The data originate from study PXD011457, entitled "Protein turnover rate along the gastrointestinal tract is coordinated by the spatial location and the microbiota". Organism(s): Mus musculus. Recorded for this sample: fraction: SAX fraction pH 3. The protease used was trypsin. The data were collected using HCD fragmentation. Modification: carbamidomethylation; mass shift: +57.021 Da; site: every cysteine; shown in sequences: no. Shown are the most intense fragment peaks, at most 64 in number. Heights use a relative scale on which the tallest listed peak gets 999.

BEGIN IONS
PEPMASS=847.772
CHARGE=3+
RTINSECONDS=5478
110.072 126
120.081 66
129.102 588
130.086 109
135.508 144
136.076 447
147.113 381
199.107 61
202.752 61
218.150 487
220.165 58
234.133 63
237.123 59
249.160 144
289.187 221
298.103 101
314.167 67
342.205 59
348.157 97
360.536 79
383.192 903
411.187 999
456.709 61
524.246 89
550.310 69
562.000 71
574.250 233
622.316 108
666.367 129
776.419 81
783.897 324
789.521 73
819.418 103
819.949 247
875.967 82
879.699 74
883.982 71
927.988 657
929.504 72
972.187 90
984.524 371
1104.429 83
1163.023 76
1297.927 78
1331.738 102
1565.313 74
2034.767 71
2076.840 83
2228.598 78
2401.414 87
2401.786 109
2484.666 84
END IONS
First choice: (-17.03)-QADLYISEGLHPRIITEGFEAAK, 90%
Modified residues: cyclisation to pyroglutamate on the N-terminus
Monoisotopic mass: 2540.2911 Da
Matched intensity: 70%
Bonds covered: 10 of 22
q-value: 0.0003
Source protein: T-complex protein 1 subunit zeta (Cct6a, P80317)
Location: 105-127
Measured neutral mass: 2540.294 Da
Order not shown by the fragments: Q1-D3, S7-E8, G9-H11, P12-E17, G18-E20
Matched peaks:
* 411.19 = b4
* 383.19 = a4
* 927.99 = y17^2
* 129.10 = y1-H2O
* 218.15 = y2
* 136.08 = immonium Y
* 147.11 = y1
* 984.52 = y18^2
* 819.95 = y15^2
* 574.25 = b5
* 289.19 = y3
* 666.37 = y12^2
* 110.07 = immonium H
* 130.09 = y1-NH3
* 622.32 = y6
* 1331.74 = y12
* 298.10 = b3
* 348.16 = int. FEA
* 875.97 = y16-NH3^2
* 120.08 = immonium F